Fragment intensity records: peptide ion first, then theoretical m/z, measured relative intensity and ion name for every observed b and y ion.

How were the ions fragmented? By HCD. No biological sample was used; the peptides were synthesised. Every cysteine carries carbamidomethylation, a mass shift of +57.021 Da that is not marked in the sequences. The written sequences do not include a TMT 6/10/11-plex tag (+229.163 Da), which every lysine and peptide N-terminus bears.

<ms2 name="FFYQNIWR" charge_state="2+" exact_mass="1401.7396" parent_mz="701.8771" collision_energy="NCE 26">
<mass>175.119 361.198 377.239 474.282 524.307 588.325 687.370</mass>
<y>1.000 0.200 0.740 0.070 0.490 0.120 0.360</y>
<label>"y1" "y2" "b1" "y3" "b2" "y4" "b3"</label>
</ms2>

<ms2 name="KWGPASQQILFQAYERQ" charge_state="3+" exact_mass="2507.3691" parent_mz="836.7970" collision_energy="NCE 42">
<mass>147.076 294.218 303.178 387.257 415.768 464.294 499.813 543.329 587.428 595.283 607.358 666.321 671.388 727.930 773.507 784.472 794.379 830.529 941.448 998.619 1054.532 1085.651 1167.616 1213.709 1295.674 1341.768 1510.765 1678.855</mass>
<y>0.160 0.240 0.380 0.210 0.690 0.170 0.580 0.510 0.550 0.130 0.790 0.330 1.000 0.230 0.160 0.050 0.200 0.190 0.350 0.070 0.350 0.110 0.200 0.070 0.080 0.030 0.030 0.020</y>
<label>"y1" "b1^2" "y2" "b2^2" "b3^2" "b4^2" "b5^2" "b6^2" "b1" "y4" "b7^2" "y5" "b8^2" "b9^2" "b2" "b10^2" "y6" "b3" "y7" "b5" "y8" "b6" "y9" "b7" "y10" "b8" "y12" "y14"</label>
</ms2>

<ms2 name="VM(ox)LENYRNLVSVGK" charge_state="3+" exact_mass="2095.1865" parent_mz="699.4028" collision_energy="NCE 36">
<mass>266.686 310.202 329.239 376.276 433.297 476.274 532.366 551.351 576.308 589.358 619.398 632.882 689.904 718.466 739.405 754.425 782.921 810.967 831.550 860.966 884.485 945.593 995.507</mass>
<y>0.010 0.010 0.420 0.190 0.630 0.090 0.270 0.060 0.080 0.070 1.000 0.080 0.410 0.390 0.040 0.140 0.060 0.250 0.170 0.020 0.130 0.260 0.050</y>
<label>"y3^2" "y4^2" "b1" "y1" "y2" "b2" "y3" "y8^2" "b7^2" "b3" "y4" "y9^2" "y10^2" "y5" "b10^2" "y11^2" "b11^2" "y12^2" "y6" "b13^2" "y13^2" "y7" "b6"</label>
</ms2>

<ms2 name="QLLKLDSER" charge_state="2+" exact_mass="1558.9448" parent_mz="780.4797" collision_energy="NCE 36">
<mass>175.119 304.162 358.229 391.194 471.313 488.785 506.221 545.327 584.397 585.387 601.869 619.305 628.903 693.424 941.655 976.562 1054.739 1089.646 1169.766 1202.731 1256.798 1385.840</mass>
<y>0.410 0.030 0.270 1.000 0.210 0.020 0.050 0.030 0.110 0.290 0.050 0.060 0.040 0.150 0.100 0.100 0.070 0.130 0.630 0.210 0.020 0.230</y>
<label>"y1" "y2" "b1" "y3" "b2" "y6^2" "y4" "y7^2" "b3" "b6^2" "y8^2" "y5" "b7^2" "b8^2" "b4" "y6" "b5" "y7" "b6" "y8" "b7" "b8"</label>
</ms2>

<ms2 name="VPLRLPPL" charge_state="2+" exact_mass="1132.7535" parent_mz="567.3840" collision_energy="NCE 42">
<mass>229.155 326.207 329.239 348.242 404.784 426.291 453.310 501.837 539.375 595.393 695.477 708.477 805.529 905.613</mass>
<y>0.640 0.980 1.000 0.780 0.070 0.040 0.080 0.030 0.190 0.040 0.080 0.030 0.790 0.030</y>
<label>"y2" "y3" "b1" "b4^2" "b5^2" "b2" "b6^2" "b7^2" "b3" "y5" "b4" "y6" "y7" "b6"</label>
</ms2>

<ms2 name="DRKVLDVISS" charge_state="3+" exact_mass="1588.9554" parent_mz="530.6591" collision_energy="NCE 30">
<mass>106.050 193.082 593.371 642.906 699.448 742.964</mass>
<y>0.143 0.500 0.786 1.000 0.857 0.214</y>
<label>"y1" "y2" "b6^2" "b7^2" "b8^2" "b9^2"</label>
</ms2>

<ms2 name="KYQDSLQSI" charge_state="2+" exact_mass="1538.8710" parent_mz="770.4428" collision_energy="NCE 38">
<mass>132.102 219.134 347.193 497.292 540.808 587.428 597.350 661.379 704.895 750.491 878.550 993.577 1080.609 1193.693 1321.752</mass>
<y>0.060 0.060 0.020 1.000 0.670 0.080 0.380 0.520 0.120 0.020 0.020 0.100 0.090 0.060 0.020</y>
<label>"y1" "y2" "y3" "b4^2" "b5^2" "b1" "b6^2" "b7^2" "b8^2" "b2" "b3" "b4" "b5" "b6" "b7"</label>
</ms2>

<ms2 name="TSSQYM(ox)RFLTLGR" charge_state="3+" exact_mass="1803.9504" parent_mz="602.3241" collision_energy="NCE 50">
<mass>175.119 232.140 331.218 345.224 418.250 431.767 446.272 505.282 550.274 559.356 633.341 706.425 796.404</mass>
<y>1.000 0.230 0.420 0.290 0.500 0.050 0.360 0.690 0.020 0.330 0.730 0.330 0.200</y>
<label>"y1" "y2" "b1" "y3" "b2" "y7^2" "y4" "b3" "b7^2" "y5" "b4" "y6" "b5"</label>
</ms2>

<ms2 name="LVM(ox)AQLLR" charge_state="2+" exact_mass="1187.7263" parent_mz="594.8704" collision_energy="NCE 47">
<mass>175.119 288.203 343.254 401.287 442.323 529.346 589.358 600.383 660.395 788.454 901.538</mass>
<y>1.000 0.130 0.950 0.080 0.550 0.080 0.140 0.210 0.060 0.040 0.020</y>
<label>"y1" "y2" "b1" "y3" "b2" "y4" "b3" "y5" "b4" "b5" "b6"</label>
</ms2>

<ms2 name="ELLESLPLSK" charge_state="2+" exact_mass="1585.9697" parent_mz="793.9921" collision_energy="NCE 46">
<mass>359.213 376.276 463.308 472.297 576.392 585.381 673.445 714.424 786.529 801.456 873.561 914.540</mass>
<y>1.000 0.170 0.260 0.640 0.070 0.340 0.360 0.450 0.030 0.260 0.020 0.030</y>
<label>"b1" "y1" "y2" "b2" "y3" "b3" "y4" "b4" "y5" "b5" "y6" "b6"</label>
</ms2>